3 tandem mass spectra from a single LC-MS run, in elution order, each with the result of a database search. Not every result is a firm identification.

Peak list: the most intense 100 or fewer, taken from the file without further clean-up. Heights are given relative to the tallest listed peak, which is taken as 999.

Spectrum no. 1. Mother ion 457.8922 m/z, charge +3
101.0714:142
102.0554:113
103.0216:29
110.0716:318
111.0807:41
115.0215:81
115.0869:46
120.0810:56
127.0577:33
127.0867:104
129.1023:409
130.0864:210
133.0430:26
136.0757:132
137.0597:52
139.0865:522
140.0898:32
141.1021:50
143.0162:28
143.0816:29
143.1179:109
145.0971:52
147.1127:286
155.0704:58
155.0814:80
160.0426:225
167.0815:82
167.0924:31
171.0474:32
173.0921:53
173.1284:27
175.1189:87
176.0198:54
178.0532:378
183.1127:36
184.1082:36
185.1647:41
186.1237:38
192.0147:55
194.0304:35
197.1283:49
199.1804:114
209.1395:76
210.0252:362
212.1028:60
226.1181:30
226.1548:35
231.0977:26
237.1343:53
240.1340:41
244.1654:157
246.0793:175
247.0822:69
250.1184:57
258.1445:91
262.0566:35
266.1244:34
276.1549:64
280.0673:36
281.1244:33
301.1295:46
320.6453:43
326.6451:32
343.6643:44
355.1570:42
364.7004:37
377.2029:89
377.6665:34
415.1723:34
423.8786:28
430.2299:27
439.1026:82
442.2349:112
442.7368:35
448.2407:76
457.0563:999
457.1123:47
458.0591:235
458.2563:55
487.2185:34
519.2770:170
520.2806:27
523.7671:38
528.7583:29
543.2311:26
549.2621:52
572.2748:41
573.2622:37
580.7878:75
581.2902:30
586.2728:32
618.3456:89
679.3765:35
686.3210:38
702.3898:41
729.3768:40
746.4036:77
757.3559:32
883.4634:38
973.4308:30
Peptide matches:
1) (+57.02)-GPNYHQVAATEK (confidence 0.70)
2) something else (confidence 0.30)
Peaks accounted for: imm Q = 101.0714, imm E = 102.0554, imm H = 110.0716, y1-H2O+ = 129.1023, y1-NH3+ = 130.0864, imm Y = 136.0757, y1+ = 147.1127, a2+ = 184.1082, b2+ = 212.1028, y2-H2O+ = 258.1445, y2+ = 276.1549, y7-H2O++ = 364.7004, y3+ = 377.2029, b6++ = 377.6665, internal-NYH = 415.1723, y4-H2O+ = 430.2299, y8++ = 442.2349, y8++ isotope = 442.7368, y4+ = 448.2407, y5+ = 519.2770, y5+ isotope = 520.2806, y9++ = 523.7671, internal-NYHQ = 543.2311, y10-NH3++ = 572.2748, y10++ = 580.7878, y10++ isotope = 581.2902, y6+ = 618.3456, y7-NH3+ = 729.3768, y7+ = 746.4036, y8+ = 883.4634

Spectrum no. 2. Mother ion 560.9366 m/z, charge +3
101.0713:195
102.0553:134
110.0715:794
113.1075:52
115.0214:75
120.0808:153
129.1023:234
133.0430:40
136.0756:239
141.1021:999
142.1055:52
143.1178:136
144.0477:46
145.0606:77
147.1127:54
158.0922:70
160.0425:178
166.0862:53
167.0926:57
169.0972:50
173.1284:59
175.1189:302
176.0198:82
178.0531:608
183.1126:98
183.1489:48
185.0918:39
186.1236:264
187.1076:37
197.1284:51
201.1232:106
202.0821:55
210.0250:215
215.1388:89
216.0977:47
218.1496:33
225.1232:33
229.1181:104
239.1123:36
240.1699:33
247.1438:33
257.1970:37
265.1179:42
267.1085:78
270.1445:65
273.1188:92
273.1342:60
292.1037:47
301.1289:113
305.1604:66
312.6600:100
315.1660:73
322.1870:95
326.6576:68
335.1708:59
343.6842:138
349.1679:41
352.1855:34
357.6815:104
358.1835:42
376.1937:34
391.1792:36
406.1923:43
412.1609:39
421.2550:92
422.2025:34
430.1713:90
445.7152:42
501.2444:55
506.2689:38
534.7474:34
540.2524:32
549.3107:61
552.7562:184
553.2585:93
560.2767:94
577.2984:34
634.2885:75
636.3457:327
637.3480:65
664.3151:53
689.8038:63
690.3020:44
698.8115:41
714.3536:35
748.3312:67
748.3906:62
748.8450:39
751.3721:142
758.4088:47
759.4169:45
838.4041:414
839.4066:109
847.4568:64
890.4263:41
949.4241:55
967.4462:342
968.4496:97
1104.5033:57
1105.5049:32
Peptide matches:
1) (+57.02)-KVEYHESDSQVFR (confidence 0.65)
2) K(+57.02)VEYHESDSQVFR (confidence 0.25)
Peaks accounted for (first sequence): imm Q = 101.0713, imm E = 102.0553, imm H = 110.0715, imm F = 120.0808, imm Y = 136.0756, y1-NH3+ = 158.0922, y1+ = 175.1189, b1+ = 186.1236, internal-VE-CO = 201.1232, internal-SQ = 216.0977, internal-VE = 229.1181, internal-HE-CO = 239.1123, internal-VF = 247.1438, a2+ = 257.1970, internal-HE = 267.1085, internal-YH-CO = 273.1342, internal-YH = 301.1289, y2-NH3+ = 305.1604, internal-SQV = 315.1660, y2+ = 322.1870, b5-NH3++ = 349.1679, b5++ = 357.6815, b5++ isotope = 358.1835, y6++ = 376.1937, internal-EYH-H2O = 412.1609, y3+ = 421.2550, b6++ = 422.2025, internal-EYH = 430.1713, y4+ = 549.3107, y9++ = 552.7562, y9++ isotope = 553.2585, b4+ = 577.2984, y10++ = 634.2885, y5+ = 636.3457, y5+ isotope = 637.3480, y11-H2O++ = 689.8038, y11-H2O++ isotope = 690.3020, y11++ = 698.8115, b5+ = 714.3536, y6+ = 751.3721, y7+ = 838.4041, y7+ isotope = 839.4066, y8+ = 967.4462, y8+ isotope = 968.4496, y9+ = 1104.5033, y9+ isotope = 1105.5049

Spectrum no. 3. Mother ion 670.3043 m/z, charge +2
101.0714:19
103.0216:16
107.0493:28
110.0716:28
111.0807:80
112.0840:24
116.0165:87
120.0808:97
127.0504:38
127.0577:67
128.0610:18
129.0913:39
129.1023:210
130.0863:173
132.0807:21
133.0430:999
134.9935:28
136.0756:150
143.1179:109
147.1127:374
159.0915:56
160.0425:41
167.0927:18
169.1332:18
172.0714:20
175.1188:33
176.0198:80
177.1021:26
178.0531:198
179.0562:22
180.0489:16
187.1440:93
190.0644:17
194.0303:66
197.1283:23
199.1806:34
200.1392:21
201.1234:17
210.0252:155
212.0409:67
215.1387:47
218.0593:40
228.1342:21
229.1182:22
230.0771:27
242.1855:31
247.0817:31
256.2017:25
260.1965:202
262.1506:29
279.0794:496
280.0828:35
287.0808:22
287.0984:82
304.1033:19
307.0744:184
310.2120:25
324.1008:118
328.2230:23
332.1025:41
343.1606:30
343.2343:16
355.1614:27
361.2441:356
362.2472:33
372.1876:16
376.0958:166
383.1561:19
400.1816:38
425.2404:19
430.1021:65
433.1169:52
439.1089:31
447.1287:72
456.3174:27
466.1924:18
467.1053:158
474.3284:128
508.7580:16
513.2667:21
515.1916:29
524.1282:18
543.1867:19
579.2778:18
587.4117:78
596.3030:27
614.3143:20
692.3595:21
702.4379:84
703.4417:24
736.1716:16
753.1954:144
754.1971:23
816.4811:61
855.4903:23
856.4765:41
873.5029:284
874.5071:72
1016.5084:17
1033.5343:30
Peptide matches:
1) C(+39.99)YC(+57.02)GNDLLTLK (confidence 0.75)
2) something else (confidence 0.25)
Peaks accounted for: a1+ = 116.0165, y1-H2O+ = 129.1023, y1-NH3+ = 130.0863, imm C(cam) = 133.0430, imm Y = 136.0756, y1+ = 147.1127, internal-GN = 172.0714, internal-LT-CO = 187.1440, internal-C(+57.02)G-CO = 190.0644, internal-LT-H2O = 197.1283, internal-DL-CO = 201.1234, internal-LT = 215.1387, internal-C(+57.02)G = 218.0593, internal-DL = 229.1182, internal-ND = 230.0771, y2-H2O+ = 242.1855, y2+ = 260.1965, a2+ = 279.0794, a2+ isotope = 280.0828, internal-GND = 287.0984, b2+ = 307.0744, internal-LLT-H2O = 310.2120, internal-YC(+57.02) = 324.1008, internal-LLT = 328.2230, internal-C(+57.02)GN = 332.1025, internal-NDL = 343.1606, y3-H2O+ = 343.2343, y3+ = 361.2441, y3+ isotope = 362.2472, internal-GNDL = 400.1816, a3+ = 439.1089, internal-C(+57.02)GND = 447.1287, y4-H2O+ = 456.3174, b3+ = 467.1053, y4+ = 474.3284, y9-NH3++ = 508.7580, b4+ = 524.1282, y5+ = 587.4117, y6+ = 702.4379, y6+ isotope = 703.4417, b6-NH3+ = 736.1716, b6+ = 753.1954, b6+ isotope = 754.1971, y7+ = 816.4811, y8-H2O+ = 855.4903, y8-NH3+ = 856.4765, y8+ = 873.5029, y8+ isotope = 874.5071, y9-NH3+ = 1016.5084, y9+ = 1033.5343

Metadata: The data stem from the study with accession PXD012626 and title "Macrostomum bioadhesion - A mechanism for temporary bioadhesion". The sample comes from Macrostomum lignano. The sample: strain: DV1; material: adhesive footprints. Proteins were subjected to digestion with trypsin. Fragmentation: HCD; instrument: Q Exactive.